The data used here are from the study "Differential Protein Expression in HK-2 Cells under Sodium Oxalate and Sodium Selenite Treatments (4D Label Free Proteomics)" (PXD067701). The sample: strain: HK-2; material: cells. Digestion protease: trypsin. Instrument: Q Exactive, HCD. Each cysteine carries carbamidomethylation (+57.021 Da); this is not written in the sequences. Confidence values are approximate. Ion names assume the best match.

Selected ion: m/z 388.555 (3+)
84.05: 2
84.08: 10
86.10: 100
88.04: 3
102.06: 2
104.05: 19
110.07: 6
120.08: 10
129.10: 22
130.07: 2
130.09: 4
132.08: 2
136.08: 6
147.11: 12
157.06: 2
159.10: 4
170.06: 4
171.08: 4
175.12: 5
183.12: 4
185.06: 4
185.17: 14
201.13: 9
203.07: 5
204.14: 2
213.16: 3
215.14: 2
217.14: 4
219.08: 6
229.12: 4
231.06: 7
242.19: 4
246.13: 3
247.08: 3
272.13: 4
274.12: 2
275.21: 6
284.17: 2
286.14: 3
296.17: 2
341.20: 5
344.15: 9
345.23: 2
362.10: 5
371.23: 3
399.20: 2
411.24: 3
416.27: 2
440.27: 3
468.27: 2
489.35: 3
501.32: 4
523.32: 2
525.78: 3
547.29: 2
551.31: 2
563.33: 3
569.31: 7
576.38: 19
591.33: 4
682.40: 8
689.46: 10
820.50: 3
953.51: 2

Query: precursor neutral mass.
Taking the proton mass 1.00728 off the m/z and then multiplying by 3 gives 1162.643 Da.

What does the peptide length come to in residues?
Length: 10 residues.

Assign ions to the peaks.
y(1) (147.11) | y(2) (275.21) | y(4) (489.35) | y(5) (576.38) | y(6) (689.46) | y(6)²⁺ (345.23) | y(7) (820.50) | y(8)²⁺ (468.27) | y(9)²⁺ (525.78) | b(2) (229.12) | b(3) (344.15) | y(1)-H2O (129.10) | y(1)-NH3 (130.09) | a(2) (201.13) | DD-CO internal (203.07) | TL internal (215.14) | DM-CO internal (219.08) | DD internal (231.06) | DM internal (247.08) | DDM internal (362.10) | imm. K-NH3 (84.08) | imm. L/I (86.10) | imm. D (88.04) | imm. M (104.05)

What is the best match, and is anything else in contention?
LDDMISTLKK
Estimated confidence: 0.99

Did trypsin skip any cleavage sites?
Missed cleavage count: 1; located after K9.

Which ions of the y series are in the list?
y1, y2, y4, y5, y6, y7, y8 and y9.

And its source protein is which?
T-complex protein 1 subunit gamma (CCT3, P49368), residues 130 to 139.